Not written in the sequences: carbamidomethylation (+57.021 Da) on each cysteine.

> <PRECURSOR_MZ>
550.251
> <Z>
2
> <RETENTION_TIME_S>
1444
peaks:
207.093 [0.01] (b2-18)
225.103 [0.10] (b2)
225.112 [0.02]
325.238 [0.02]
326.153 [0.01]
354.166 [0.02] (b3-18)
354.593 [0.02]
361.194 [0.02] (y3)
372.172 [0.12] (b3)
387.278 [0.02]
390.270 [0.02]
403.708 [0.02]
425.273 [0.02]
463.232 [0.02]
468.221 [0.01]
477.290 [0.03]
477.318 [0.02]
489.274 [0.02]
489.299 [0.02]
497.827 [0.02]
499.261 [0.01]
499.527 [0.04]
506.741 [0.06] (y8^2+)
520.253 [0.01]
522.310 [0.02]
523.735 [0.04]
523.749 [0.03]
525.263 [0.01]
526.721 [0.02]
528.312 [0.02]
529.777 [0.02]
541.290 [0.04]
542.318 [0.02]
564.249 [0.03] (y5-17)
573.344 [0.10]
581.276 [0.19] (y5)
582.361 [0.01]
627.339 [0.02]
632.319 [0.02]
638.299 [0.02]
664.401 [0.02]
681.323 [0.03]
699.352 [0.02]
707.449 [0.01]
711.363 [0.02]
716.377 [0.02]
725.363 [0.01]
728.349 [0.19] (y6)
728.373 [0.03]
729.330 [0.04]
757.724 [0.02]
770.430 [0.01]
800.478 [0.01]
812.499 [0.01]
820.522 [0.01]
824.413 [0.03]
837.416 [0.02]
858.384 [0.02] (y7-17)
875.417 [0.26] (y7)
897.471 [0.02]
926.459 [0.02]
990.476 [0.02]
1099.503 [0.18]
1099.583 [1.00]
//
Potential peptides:
#1 SHFFGYEGR (99%)
PTMs: none | Elemental formula: C51H66N14O14 | Calculated mass: 1098.4883 Da | Intensity explained: 30% | Order not shown by the fragments: G5-Y6, E7-R9

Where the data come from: This one is from Arabidopsis thaliana. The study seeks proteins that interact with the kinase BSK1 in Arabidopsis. Sample conditions: material: seedlings; time: 10 days; extract: anti-GFP immunoprecipitation. The peptides come from proteins digested with trypsin. The instrument in this experiment was timsTOF Pro; ions were fragmented by CID.